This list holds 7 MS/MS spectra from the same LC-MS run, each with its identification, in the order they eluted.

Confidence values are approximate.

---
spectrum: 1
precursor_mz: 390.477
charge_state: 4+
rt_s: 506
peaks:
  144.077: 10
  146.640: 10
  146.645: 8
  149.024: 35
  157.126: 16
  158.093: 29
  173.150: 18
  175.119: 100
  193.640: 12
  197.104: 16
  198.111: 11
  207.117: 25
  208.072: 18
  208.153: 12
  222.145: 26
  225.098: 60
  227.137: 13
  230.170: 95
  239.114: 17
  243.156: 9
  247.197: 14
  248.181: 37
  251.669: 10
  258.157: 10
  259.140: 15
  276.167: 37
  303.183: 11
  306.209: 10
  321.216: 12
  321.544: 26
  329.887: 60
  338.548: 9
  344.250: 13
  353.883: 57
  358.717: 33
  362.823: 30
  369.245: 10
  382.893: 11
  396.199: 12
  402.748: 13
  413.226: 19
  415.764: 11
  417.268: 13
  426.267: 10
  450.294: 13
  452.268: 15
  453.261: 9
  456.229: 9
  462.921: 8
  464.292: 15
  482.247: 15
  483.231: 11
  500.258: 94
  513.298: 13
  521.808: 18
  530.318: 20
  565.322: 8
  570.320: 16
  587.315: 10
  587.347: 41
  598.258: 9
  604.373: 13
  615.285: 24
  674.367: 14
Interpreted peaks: 175.119 y1 +R; 276.167 y2 +T; 413.226 y3 +H; 207.117 y3++; 500.258 y4 +S; 615.285 y5 +D; 587.315 y9++; 193.640 b1++ +[+229.1629]-R; 587.347 b4 +GSG; 353.883 b6+++ +K[+229.1629]D; 382.893 b7+++ +S; 158.093 y1-NH3; 258.157 y2-H2O; 259.140 y2-NH3; 396.199 y3-NH3; 198.111 y3-H2O++; 482.247 y4-H2O; 483.231 y4-NH3; 598.258 y5-NH3; 426.267 b2-NH3; 513.298 b3-NH3; 570.320 b4-NH3; 464.292 b5-NH3++; 521.808 b6-NH3++; 565.322 b7-NH3++; 197.104 internal SH-CO; 225.098 internal SH; 239.114 internal HT; 530.318 internal GK[+229.1629]D; 230.170 intact tag
Leading candidate: [+229.1629]-RGSGK[+229.1629]DSHTR (very high, 99%)
Monoisotopic mass: 1557.8741 Da
Protein's organism: Mus musculus

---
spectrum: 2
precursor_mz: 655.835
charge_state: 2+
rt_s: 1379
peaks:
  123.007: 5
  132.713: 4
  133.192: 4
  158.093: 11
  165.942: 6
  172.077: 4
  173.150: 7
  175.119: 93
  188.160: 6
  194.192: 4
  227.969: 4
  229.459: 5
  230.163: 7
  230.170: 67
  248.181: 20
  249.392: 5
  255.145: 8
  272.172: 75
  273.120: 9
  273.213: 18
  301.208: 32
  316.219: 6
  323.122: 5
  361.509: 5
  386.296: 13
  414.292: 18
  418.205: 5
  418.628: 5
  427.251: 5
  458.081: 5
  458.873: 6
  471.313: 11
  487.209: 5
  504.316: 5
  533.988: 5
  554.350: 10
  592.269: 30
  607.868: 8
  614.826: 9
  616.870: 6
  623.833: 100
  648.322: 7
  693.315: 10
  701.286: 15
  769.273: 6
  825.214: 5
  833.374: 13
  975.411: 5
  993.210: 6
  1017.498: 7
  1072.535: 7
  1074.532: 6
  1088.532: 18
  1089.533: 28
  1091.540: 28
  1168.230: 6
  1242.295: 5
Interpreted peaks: 175.119 y1 +R; 418.205 y3 +QD; 592.269 y5 +SS; 693.315 y6 +T; 301.208 b1 +[+229.1629]-A; 414.292 b2 +L; 471.313 b3 +G; 158.093 y1-NH3; 273.120 y2-NH3; 833.374 y8-CH4SO; 554.350 b4-CH4SO; 273.213 a1; 386.296 a2; 623.833 p-CH4SO++; 230.170 intact tag
Leading candidate: [+229.1629]-ALGM[+15.9949]TSSQDR (very high, 99%)
Monoisotopic mass: 1309.6499 Da
Protein's organism: Mus musculus

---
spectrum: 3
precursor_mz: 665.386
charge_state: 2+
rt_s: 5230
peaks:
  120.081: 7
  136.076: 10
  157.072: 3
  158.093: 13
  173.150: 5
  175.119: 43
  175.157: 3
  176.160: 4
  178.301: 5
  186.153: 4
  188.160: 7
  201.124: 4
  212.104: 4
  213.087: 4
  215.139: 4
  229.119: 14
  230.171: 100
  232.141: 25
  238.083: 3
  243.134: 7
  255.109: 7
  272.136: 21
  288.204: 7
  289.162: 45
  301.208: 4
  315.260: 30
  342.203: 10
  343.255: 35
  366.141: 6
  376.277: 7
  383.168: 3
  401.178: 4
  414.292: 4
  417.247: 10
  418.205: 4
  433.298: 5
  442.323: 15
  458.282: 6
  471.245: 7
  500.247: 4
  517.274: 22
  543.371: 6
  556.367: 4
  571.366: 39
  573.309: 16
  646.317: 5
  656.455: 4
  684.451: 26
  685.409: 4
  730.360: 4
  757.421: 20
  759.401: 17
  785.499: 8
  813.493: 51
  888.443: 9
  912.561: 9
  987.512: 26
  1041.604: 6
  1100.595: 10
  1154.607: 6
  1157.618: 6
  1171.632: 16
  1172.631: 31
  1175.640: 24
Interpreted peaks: 175.119 y1 +R; 289.162 y2 +N; 418.205 y3 +E; 517.274 y4 +V; 646.317 y5 +E; 759.401 y6 +L; 888.443 y7 +E; 987.512 y8 +V; 343.255 b1 +[+229.1629]-I; 442.323 b2 +V; 571.366 b3 +E; 684.451 b4 +L; 813.493 b5 +E; 912.561 b6 +V; 1041.604 b7 +E; 158.093 y1-NH3; 272.136 y2-NH3; 401.178 y3-NH3; 500.247 y4-NH3; 315.260 a1; 543.371 a3; 656.455 a4; 785.499 a5; 201.124 internal VE-CO; 215.139 internal EL-CO; 229.119 internal VE; 243.134 internal EL; 342.203 internal VEL; 471.245 internal VELE; 230.171 intact tag
Leading candidate: [+229.1629]-IVELEVENR (very high, 99%)
Monoisotopic mass: 1328.7503 Da

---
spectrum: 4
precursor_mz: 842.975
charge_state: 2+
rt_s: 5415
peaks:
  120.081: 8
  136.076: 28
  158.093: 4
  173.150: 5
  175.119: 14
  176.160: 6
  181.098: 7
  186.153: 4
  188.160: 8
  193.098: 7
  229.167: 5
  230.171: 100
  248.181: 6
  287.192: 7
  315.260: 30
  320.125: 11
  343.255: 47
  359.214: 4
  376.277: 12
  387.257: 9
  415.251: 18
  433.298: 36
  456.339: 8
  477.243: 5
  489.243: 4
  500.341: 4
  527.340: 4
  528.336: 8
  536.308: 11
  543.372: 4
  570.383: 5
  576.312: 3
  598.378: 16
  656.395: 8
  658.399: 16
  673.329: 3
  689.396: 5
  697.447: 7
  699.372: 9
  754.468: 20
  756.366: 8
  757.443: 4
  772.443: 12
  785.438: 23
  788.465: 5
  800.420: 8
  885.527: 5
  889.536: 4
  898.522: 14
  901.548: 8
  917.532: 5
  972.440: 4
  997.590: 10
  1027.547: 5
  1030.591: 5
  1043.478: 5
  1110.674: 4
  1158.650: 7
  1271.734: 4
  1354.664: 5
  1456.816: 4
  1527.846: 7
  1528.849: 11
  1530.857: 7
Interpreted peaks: 376.277 y1 +K[+229.1629]; 536.308 y2 +C[+57.0215]; 699.372 y3 +Y; 800.420 y4 +T; 1027.547 y6 +NL; 343.255 b1 +[+229.1629]-I; 456.339 b2 +I; 543.372 b3 +S; 658.399 b4 +D; 772.443 b5 +N; 885.527 b6 +L; 315.260 a1; 136.076 imm(Y); 230.171 intact tag
Leading candidate: [+229.1629]-IISDNLTYC[+57.0215]K[+229.1629] (very high, 99%)
Monoisotopic mass: 1683.9271 Da
Protein's organism: Mus musculus
Further peaks fit a co-eluting peptide: [+229.1629]-GQIQEIVLVGGSTR [z=2] - 175.119 y1; 415.251 b2; 477.243 y5; 528.336 b3; 576.312 y6; 656.395 b4; 689.396 y7; 785.438 b5; 788.465 y8; 898.522 b6; 901.548 y9; 997.590 b7; 1030.591 y10; 1110.674 b8; 1158.650 y11; 1271.734 y12

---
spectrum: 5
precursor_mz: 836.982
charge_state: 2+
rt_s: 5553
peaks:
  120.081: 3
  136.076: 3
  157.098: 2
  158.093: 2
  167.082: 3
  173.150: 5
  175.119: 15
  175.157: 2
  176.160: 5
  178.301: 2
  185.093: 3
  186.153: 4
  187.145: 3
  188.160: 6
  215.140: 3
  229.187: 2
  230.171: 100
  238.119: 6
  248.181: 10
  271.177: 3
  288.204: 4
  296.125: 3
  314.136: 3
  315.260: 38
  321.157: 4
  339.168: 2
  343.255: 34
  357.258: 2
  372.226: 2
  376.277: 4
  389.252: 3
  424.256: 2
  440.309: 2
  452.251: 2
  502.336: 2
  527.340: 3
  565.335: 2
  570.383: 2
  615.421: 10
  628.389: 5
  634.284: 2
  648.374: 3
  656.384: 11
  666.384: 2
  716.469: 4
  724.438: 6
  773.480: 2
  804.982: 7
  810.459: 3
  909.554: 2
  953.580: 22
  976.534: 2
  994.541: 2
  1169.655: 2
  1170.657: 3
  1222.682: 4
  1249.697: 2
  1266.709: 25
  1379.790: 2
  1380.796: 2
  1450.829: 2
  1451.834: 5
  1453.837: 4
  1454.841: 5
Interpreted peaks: 175.119 y1 +R; 288.204 y2 +I; 389.252 y3 +T; 502.336 y4 +L; 615.421 y5 +L; 716.469 y6 +T; 343.255 b1 +[+229.1629]-L; 440.309 b2 +P; 527.340 b3 +S; 656.384 b4 +E; 810.459 b6 +PG; 158.093 y1-NH3; 271.177 y2-NH3; 372.226 y3-NH3; 452.251 y8-NH3++; 953.580 y9-CH4SO; 1169.655 y11-CH4SO; 994.541 b8-CH4SO; 1266.709 b10-H2O; 315.260 a1; 628.389 a4; 804.982 p-CH4SO++; 296.125 internal PSE-H2O; 314.136 internal PSE; 230.171 intact tag; 1170.657 y11-CH4SO M+1
Leading candidate: [+229.1629]-LPSEPGM[+15.9949]TLLTIR (very high, 99%)
Monoisotopic mass: 1671.9432 Da
Protein's organism: Mus musculus

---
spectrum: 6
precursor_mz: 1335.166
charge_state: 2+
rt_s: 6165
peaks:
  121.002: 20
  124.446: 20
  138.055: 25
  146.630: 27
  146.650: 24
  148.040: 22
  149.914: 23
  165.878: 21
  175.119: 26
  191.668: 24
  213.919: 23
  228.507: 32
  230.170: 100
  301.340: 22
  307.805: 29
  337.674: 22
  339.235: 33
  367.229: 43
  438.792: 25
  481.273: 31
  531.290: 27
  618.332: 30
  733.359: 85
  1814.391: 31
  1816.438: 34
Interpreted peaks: 175.119 y1 +R; 531.290 y4 +NEL; 367.229 b1 +[+229.1629]-H; 481.273 b2 +N; 618.332 b3 +H; 733.359 b4 +D; 339.235 a1; 230.170 intact tag
Leading candidate: [+229.1629]-HNHDLSSYQDTIQQLENELR (high, 90%)
Monoisotopic mass: 2668.3044 Da
Protein's organism: Mus musculus

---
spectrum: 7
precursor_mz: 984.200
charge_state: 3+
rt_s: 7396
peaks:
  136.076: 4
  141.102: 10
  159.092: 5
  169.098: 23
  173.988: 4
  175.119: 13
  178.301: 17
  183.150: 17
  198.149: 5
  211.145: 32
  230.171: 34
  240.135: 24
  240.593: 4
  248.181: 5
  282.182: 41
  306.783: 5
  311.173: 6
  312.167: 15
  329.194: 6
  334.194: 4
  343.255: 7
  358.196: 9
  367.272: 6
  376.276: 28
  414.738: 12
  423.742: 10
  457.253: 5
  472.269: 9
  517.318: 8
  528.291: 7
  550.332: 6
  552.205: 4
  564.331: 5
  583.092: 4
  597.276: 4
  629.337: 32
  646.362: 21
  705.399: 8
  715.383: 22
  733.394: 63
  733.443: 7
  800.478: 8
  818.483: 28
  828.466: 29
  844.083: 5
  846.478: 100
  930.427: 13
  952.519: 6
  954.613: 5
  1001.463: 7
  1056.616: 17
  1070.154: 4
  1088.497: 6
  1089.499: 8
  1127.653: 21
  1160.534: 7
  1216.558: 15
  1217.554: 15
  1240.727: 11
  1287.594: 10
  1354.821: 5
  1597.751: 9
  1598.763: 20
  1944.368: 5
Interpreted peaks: 175.119 y1 +R; 329.194 y3 +GP; 457.253 y5 +GA; 528.291 y6 +A; 629.337 y7 +T; 930.427 y10 +GED; 1001.463 y11 +A; 1088.497 y12 +S; 1216.558 y14 +GA; 1287.594 y15 +A; 1597.751 y19; 517.318 b3 +[+229.1629]-SSL; 646.362 b4 +E; 733.394 b5 +S; 846.478 b6 +I; 1056.616 b8 +PL; 1127.653 b9 +A; 1240.727 b10 +L; 312.167 y3-NH3; 715.383 b5-H2O; 828.466 b6-H2O; 705.399 a5; 818.483 a6; 141.102 internal PA-CO; 169.098 internal PA; 183.150 internal IP-CO; 211.145 internal IP; 240.135 internal PAA; 282.182 internal PLA; 311.173 internal PAAA; 230.171 intact tag; 1217.554 y14 M+1
Leading candidate: [+229.1629]-SSLESIPLALLPAAAAGASAGEDTAGAGPR (very high, 99%)
Monoisotopic mass: 2949.5610 Da
Protein's organism: Mus musculus

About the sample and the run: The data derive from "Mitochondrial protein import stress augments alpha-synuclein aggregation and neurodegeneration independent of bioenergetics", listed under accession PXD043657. The biological material was derived from Mus musculus. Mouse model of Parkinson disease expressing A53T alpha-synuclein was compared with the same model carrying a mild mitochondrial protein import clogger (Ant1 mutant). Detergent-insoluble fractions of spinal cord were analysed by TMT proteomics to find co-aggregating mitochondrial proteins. Triton X-100 insoluble spinal cord fraction, EasyPep trypsin/Lys-C digestion, TMT labelling, pooled, high-pH reversed-phase fractionation into 8 fractions, 135 min nanoLC gradient, Orbitrap Fusion Lumos, MS2 at 50k resolution. Sample conditions: material: spinal cord, Triton X-100 insoluble fraction; extract: 0.5% Triton X-100 insoluble fraction. The proteins underwent trypsin digestion. Acquisition was done on Orbitrap Fusion Lumos.